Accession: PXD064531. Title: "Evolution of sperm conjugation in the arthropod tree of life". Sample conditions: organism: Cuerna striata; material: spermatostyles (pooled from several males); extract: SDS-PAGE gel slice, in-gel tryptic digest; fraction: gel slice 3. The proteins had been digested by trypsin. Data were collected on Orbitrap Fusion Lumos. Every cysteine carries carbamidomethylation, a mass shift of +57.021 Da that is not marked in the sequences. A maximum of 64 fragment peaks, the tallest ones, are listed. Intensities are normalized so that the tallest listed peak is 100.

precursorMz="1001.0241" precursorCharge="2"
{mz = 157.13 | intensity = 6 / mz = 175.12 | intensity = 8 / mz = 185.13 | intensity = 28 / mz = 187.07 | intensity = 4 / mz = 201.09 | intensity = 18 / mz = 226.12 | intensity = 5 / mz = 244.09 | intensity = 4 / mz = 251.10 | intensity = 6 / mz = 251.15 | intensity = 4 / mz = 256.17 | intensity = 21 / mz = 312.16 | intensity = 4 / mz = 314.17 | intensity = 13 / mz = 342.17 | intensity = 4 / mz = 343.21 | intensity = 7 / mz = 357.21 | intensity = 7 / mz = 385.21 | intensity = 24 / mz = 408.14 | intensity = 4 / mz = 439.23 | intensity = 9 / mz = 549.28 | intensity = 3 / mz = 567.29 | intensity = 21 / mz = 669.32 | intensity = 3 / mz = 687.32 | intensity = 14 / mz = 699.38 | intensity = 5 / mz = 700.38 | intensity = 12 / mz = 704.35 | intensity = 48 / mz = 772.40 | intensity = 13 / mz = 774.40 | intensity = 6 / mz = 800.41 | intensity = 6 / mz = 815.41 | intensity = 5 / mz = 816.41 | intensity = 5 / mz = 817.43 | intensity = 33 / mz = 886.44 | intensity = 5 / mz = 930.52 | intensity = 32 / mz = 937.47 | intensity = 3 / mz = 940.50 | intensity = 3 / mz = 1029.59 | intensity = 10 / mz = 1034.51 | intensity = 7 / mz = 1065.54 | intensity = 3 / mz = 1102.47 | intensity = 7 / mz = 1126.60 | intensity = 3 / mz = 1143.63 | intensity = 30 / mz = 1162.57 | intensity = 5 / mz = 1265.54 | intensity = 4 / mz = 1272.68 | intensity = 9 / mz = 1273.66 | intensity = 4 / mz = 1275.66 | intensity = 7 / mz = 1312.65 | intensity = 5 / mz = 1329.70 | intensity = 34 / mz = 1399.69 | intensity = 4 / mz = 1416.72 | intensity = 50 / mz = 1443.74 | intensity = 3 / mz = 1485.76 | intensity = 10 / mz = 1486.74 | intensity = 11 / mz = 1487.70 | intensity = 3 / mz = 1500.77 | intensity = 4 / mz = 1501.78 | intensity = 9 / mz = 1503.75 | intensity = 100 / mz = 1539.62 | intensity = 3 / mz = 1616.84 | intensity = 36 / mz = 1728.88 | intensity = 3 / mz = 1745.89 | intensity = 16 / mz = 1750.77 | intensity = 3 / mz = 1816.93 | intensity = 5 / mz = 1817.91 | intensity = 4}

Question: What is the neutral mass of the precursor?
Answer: The calculation (m/z − 1.00728) × 2 returns 2000.034 Da.

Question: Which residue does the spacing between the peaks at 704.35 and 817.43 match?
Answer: A residue mass of 113.08, that of leucine or isoleucine (L/I), matches the observed gap of 113.08.

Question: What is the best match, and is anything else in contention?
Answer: ALAEISSGENVLLHQYTR (confidence 0.99)

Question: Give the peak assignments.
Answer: 175.12 -> y1 | 185.13 -> b2 | 187.07 -> int GE | 201.09 -> int AE | 244.09 -> int EN | 251.15 -> int LH | 256.17 -> b3 | 314.17 -> int LAE | 357.21 -> a4 | 385.21 -> b4 | 439.23 -> y3 | 549.28 -> y4-H2O | 567.29 -> y4 | 687.32 -> y5-NH3 | 704.35 -> y5 | 800.41 -> y6-NH3 | 817.43 -> y6 | 930.52 -> y7 | 1029.59 -> y8 | 1126.60 -> y9-NH3 | 1143.63 -> y9 | 1272.68 -> y10 | 1312.65 -> y11-NH3 | 1329.70 -> y11 | 1399.69 -> y12-NH3 | 1416.72 -> y12 | 1485.76 -> y13-H2O | 1486.74 -> y13-NH3 | 1503.75 -> y13 | 1616.84 -> y14 | 1745.89 -> y15 | 1816.93 -> y16

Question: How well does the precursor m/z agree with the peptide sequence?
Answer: The computed m/z is 1001.0236; the error is therefore +0.5 ppm.

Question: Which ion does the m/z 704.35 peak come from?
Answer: The signal at m/z 704.35 corresponds to y5, namely the last 5 residues (HQYTR), charge 1+.